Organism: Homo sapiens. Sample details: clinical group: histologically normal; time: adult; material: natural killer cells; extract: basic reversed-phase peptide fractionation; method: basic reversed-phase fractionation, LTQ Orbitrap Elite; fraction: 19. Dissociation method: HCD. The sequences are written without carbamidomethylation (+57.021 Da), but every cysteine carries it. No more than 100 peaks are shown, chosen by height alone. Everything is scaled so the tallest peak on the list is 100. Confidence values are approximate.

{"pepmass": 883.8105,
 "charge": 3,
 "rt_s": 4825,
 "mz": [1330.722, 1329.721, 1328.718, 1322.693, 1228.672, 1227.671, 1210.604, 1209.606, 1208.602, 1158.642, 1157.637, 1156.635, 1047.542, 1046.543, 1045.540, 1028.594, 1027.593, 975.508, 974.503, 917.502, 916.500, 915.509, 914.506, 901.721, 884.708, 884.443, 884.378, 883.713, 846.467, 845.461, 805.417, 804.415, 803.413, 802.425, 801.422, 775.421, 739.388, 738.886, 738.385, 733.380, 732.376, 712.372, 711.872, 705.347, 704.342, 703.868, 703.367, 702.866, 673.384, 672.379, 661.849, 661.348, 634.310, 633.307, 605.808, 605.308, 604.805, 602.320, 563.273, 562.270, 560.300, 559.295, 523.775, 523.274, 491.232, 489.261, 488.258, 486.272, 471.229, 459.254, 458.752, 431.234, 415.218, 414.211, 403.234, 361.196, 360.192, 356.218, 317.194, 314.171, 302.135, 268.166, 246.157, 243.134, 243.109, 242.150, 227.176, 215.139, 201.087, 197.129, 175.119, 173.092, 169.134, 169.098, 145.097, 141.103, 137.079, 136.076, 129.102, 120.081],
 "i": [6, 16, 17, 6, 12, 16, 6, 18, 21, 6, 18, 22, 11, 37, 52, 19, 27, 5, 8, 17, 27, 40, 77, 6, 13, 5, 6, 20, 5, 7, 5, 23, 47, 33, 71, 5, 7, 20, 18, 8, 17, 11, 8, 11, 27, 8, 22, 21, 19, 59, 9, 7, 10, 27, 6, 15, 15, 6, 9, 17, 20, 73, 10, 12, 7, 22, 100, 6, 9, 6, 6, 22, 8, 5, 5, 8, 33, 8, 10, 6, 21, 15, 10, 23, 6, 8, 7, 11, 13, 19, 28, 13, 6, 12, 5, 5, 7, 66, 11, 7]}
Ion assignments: 175.119 y1 +R; 246.157 y2 +A; 317.194 y3 +A; 488.258 y5 +GN; 559.295 y6 +A; 672.379 y7 +L; 801.422 y8 +E; 914.506 y9 +L; 1027.593 y10 +I; 1156.635 y11 +E; 1227.671 y12 +A; 1328.718 y13 +T; 169.098 b2 +AP; 268.166 b3 +V; 431.234 b4 +Y; 562.270 b5 +M; 633.307 b6 +A; 704.342 b7 +A; 803.413 b8 +V; 916.500 b9 +L; 1045.540 b10 +E; 1208.602 b11 +Y; 414.211 y4-NH3; 471.229 y5-NH3; 141.103 a2; 403.234 a4; 605.308 a6; 775.421 a8; 145.097 int TA-CO; 169.134 int PV-CO; 173.092 int TA; 197.129 int PV; 201.087 int AE; 215.139 int LT; 227.176 int IL; 242.150 int AAV; 243.109 int AGN; 243.134 int LE; 302.135 int TAE; 314.171 int AEI; 356.218 int EIL; 360.192 int PVY; 415.218 int LTAE; 491.232 int PVYM; 136.076 immonium Y; 137.079 immonium Y isotope; 361.196 int PVY isotope; 489.261 y5 isotope; 560.300 y6 isotope; 563.273 b5 isotope; 634.310 b6 isotope; 673.384 y7 isotope; 705.347 b7 isotope; 802.425 y8 isotope; 804.415 b8 isotope; 805.417 b8 2nd isotope; 915.509 y9 isotope; 917.502 b9 isotope; 1028.594 y10 isotope; 1046.543 b10 isotope; 1047.542 b10 2nd isotope; 1157.637 y11 isotope; 1158.642 y11 2nd isotope; 1209.606 b11 isotope; 1210.604 b11 2nd isotope; 1228.672 y12 isotope; 1329.721 y13 isotope; 1330.722 y13 2nd isotope
First choice: APVYMAAVLEYLTAEILELAGNAAR, 99%
Formula: C120H193N29O36S | Monoisotopic mass: 2648.3884 Da | Error: +8.0 ppm | Share of listed intensity explained: 82% | Order taken from the database: A1-P2, G21-N22